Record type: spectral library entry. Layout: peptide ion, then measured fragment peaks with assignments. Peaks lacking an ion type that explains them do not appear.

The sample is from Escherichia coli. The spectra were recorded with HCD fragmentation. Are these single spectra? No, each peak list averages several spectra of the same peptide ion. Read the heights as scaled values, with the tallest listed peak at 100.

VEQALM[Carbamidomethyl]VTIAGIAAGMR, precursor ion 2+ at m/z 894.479
101.071 100% <imm Q>
102.055 40% <imm E>
158.092 27% <y1-17>
175.118 67% <y1>
201.123 63% <a2>
229.118 58% <b2>
357.176 78% <b3>
428.213 43% <b4>
675.359 36% <y7>
746.396 65% <y8>
859.480 93% <y9>
960.527 62% <y10>
1059.599 26% <y11>
Posterior probability: 0.99

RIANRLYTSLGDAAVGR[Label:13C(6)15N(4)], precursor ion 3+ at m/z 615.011
136.075 100% <imm Y>
185.127 42% <y1>
242.149 12% <y2>
249.159 58% <int(LY-28)>
277.154 16% <int(LY)>
483.289 54% <y5>
655.337 50% <y7>
768.422 6% <y8>
855.453 34% <y9>
956.500 51% <y10>
1119.559 6% <y11>
Posterior probability: 0.99

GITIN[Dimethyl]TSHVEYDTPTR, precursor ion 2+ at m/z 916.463
143.118 35% <a2>
171.114 38% <b2>
175.120 51% <y1>
254.150 62% <b3-18>
272.162 32% <b3>
474.270 100% <y4>
589.289 26% <y5>
735.341 36% <y6-17>
881.405 55% <y7>
980.467 29% <y8>
1117.521 24% <y9>
1204.560 37% <y10>
Posterior probability: 0.99